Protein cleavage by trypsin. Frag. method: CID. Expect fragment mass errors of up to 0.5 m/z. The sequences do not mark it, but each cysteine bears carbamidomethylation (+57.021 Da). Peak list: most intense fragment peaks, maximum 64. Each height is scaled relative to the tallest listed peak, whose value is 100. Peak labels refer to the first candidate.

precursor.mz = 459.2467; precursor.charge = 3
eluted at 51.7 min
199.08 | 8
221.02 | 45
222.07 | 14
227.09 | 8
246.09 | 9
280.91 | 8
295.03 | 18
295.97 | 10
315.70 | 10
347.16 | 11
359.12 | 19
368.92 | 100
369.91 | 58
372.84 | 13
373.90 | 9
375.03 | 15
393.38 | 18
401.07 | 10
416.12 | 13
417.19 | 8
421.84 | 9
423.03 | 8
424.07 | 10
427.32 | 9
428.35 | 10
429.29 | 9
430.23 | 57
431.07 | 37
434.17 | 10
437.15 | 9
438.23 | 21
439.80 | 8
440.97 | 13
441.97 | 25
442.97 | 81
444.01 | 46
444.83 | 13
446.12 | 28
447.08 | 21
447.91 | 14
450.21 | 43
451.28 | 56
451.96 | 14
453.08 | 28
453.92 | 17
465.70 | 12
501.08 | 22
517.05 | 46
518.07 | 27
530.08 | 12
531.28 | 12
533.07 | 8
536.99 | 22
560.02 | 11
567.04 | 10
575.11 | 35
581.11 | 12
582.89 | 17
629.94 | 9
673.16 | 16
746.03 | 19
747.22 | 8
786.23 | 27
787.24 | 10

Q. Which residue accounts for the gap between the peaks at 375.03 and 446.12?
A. gap=71.09; residue=alanine (A); residue mass=71.04

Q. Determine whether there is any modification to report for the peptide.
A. Yes, it is modified: oxidation on M6.

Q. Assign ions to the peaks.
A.
199.08  a2+
227.09  b2+
315.70  y6++
375.03  y3+
430.23  b8++
446.12  y4+
501.08  b10++
517.05  y5+
575.11  y11++

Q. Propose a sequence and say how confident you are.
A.
- IISDGM[+15.9949]LLAAAER | almost certain, 99%

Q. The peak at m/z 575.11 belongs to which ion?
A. The ion at m/z 575.11 is y11++, corresponding to the last 11 residues (SDGMLLAAAER), charge 2+.